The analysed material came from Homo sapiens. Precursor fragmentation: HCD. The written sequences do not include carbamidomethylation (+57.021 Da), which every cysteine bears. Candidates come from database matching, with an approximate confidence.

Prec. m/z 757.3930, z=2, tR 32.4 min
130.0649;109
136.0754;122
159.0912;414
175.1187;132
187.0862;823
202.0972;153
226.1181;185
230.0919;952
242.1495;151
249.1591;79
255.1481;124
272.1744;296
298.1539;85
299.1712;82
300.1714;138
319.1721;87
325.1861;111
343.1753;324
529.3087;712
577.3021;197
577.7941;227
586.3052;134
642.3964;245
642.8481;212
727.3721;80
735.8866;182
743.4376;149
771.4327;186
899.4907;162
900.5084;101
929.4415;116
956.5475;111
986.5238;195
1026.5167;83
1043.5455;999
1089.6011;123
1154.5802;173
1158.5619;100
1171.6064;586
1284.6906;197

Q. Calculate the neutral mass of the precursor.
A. The value is 1512.771 Da, the product of (m/z − 1.00728) and 2.

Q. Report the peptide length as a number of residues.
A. Number of residues: 12.

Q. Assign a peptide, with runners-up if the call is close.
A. [Carbamyl]-WLQGSQELPREK
Reliability: secure, 99%

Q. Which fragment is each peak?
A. 159.0912 = imm(W), 202.0972 = a1, 230.0919 = b1, 242.1495 = internal-LQ, 299.1712 = internal-LQG, 343.1753 = b2, 529.3087 = y4, 577.3021 = y10-H2O++, 577.7941 = y10-NH3++, 586.3052 = y10++, 642.3964 = y5, 642.8481 = y11++, 771.4327 = y6, 899.4907 = y7, 986.5238 = y8, 1026.5167 = y9-NH3, 1043.5455 = y9, 1154.5802 = y10-NH3, 1171.6064 = y10, 1284.6906 = y11

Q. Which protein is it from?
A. Immunoglobulin alpha-2 heavy chain (P0DOX2), residues 366 to 377; the same sequence is also encoded elsewhere (other genes: 2).

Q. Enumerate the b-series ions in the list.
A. b1 and b2.